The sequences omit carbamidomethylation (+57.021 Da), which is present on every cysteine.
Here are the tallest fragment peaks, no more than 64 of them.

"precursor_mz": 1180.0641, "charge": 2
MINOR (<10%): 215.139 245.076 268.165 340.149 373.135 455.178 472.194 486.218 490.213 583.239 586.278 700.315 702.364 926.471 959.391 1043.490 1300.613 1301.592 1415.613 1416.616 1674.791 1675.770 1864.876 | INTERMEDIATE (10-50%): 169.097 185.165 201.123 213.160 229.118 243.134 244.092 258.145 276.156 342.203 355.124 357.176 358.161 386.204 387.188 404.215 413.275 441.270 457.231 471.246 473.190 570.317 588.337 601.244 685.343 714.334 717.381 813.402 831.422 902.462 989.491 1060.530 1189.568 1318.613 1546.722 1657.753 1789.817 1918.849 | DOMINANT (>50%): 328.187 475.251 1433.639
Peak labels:
- 328.187: b3
- 475.251: y4
- 1433.639: y13
- 989.491: y9
- 1060.530: y10
- 185.165: a2
- 229.118: ID internal
- 358.161: DLE internal
- 588.337: y5
- 831.422: y7
- 1189.568: y11
- 213.160: b2
- 201.123: ID-CO internal
- 1318.613: y12
- 387.188: y3-NH3
- 1546.722: y14
- 404.215: y3
- 473.190: DLED internal
- 902.462: y8
- 1789.817: y16
- 441.270: b4
- 276.156: y2
- 813.402: b7
- 244.092: DQ internal
- 386.204: y3-H2O
- 570.317: b5
- 717.381: y6
- 357.176: DQL internal
- 685.343: b6
- 413.275: a4
- 243.134: LE internal
- 1657.753: y15-NH3
- 258.145: y2-H2O
- 355.124: EDQ-H2O internal
- 471.246: IDLE internal
- 1918.849: y17
- 342.203: IDL internal
- 486.218: LEDQ internal
- 1416.616: y13-NH3
- 1300.613: y12-H2O
- 1674.791: y15
- 373.135: EDQ internal
- 586.278: y11-H2O^2
- 926.471: b8
- 340.149: DLE-H2O internal
- 215.139: LE-CO internal
- 1415.613: y13-H2O
- 1043.490: y10-NH3
- 1301.592: y12-NH3
- 245.076: ED internal
Assignment: VIDLEDQLDEEASANELAQEK (prob. 99%)
Modifications: none; Cleavages seen: 18 of 20; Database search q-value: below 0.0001; Protein: Non-muscle myosin heavy chain II (nmy-2, Q22869); Precursor neutral mass: 2358.114 Da; Residues the ladder does not order: V1-I2, E20-K21

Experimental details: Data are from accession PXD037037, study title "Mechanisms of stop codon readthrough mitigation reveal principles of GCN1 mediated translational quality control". Species listed for the study: Caenorhabditis elegans and Homo sapiens. The peptides result from digestion with trypsin. Instrument used: Q Exactive HF. Fragmentation used: HCD.